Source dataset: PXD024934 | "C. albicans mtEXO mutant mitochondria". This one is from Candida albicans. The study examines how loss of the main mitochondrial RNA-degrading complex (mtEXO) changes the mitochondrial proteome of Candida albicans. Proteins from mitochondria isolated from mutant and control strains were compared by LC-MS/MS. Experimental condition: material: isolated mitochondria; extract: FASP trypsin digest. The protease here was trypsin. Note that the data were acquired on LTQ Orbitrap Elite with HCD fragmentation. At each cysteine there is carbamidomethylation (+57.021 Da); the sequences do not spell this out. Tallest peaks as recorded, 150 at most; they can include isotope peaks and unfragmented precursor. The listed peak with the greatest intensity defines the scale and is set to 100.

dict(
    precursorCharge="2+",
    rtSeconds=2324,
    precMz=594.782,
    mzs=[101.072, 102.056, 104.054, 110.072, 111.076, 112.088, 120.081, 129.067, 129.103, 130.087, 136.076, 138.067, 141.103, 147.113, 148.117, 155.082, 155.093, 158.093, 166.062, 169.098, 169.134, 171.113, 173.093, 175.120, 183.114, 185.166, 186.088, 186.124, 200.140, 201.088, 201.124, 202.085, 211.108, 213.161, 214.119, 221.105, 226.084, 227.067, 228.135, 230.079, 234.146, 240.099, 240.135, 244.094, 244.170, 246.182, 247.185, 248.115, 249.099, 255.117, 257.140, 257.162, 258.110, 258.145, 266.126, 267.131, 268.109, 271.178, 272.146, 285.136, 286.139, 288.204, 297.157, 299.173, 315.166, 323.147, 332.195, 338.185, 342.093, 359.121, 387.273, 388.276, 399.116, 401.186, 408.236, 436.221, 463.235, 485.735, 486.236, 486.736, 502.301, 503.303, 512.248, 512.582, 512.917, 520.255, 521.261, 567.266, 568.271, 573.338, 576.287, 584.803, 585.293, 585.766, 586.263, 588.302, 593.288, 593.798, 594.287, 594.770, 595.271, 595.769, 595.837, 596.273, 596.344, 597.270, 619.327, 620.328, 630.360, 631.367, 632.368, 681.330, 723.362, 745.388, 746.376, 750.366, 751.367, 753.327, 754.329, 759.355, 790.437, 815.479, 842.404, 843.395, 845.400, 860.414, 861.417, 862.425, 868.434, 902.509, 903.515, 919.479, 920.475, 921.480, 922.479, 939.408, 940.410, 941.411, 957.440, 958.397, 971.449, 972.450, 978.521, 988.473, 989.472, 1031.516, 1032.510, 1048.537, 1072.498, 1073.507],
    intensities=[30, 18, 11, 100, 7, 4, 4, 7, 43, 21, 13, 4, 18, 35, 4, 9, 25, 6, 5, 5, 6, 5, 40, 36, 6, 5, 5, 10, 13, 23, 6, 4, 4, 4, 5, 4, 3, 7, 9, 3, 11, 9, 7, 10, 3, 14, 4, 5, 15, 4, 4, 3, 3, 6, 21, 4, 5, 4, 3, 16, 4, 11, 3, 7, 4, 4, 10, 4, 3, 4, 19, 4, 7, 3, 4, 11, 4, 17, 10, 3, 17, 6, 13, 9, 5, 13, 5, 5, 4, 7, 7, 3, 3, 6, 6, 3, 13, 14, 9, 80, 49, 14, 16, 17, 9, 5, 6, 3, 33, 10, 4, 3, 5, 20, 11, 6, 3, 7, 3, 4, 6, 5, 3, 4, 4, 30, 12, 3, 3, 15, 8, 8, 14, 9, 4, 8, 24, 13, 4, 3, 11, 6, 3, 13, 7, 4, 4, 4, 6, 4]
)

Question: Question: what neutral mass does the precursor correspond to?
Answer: Mass (neutral) 1187.549 Da, computed as (m/z − 1.00728) × 2.

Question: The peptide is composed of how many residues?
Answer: It contains 11 residues.

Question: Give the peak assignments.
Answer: a2 173.093; y1 175.120; y6 630.360; y8 860.414; imm. Q 101.072; b2 201.088; y7 745.388; y3 387.273; imm. E 102.056; y4 502.301; y9-H2O^2 485.735; y9 988.473; y8 13C 861.417; y9-NH3 971.449; y2 288.204; y6 13C 631.367; DGA internal 244.094; y9-H2O^2 13C 486.236; y9 13C 989.472; y5 573.338; p-NH3^2 586.263; y9-NH3 13C 972.450; y1-NH3 158.093; y4 13C 503.303; imm. R-NH3 112.088; y6 13C2 632.368; y3 13C 388.276; y8-NH3 843.395; QDD internal 359.121; ADV internal 286.139; y2-NH3 271.178; y9-H2O^2 13C2 486.736; y8 13C2 862.425; y8-H2O 842.404

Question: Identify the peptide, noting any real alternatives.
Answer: {"AEQDDGADVLR": "99%"}

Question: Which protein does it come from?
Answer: Protein transport protein SEC23 (SEC23, Q5A455), residues 528 to 538.

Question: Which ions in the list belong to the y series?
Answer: y1, y2, y3, y4, y5, y6, y7, y8 and y9.